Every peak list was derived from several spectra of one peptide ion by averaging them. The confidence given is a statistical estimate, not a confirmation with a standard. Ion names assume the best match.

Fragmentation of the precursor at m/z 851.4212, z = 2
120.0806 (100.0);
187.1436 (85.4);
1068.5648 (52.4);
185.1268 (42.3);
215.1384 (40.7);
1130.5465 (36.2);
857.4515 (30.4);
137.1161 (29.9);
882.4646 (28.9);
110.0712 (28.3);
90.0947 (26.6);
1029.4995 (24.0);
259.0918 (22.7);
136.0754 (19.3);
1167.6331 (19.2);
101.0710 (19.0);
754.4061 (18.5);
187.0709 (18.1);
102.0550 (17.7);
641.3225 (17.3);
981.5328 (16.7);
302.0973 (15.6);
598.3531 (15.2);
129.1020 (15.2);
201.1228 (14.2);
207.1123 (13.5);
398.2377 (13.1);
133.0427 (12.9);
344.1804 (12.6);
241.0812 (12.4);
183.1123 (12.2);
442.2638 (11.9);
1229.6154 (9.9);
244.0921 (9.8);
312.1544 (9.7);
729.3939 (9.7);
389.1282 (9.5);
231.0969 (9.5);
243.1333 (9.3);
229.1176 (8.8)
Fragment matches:
mz,ion
185.1268,y1
442.2638,y4
598.3531,y6
729.3939,y7
857.4515,y8
1029.4995,y10
1130.5465,y11
1229.6154,y12
215.1384,b2
344.1804,b3
187.1436,a2
101.0710,imm(Q)
102.0550,imm(E)
Sequence: TLEEVTGDQMGVTGVR(+10) (99%)
Molecular formula: C63[13C]6H118N16[15N]4O27S
Calculated monoisotopic mass: 1700.8279 Da
Matched intensity: 39%
Protein match: Thioredoxin reductase (trxB, P0A9P4)
Residues: 207-222

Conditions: The sample under study is from Escherichia coli. Peptides were fragmented with HCD.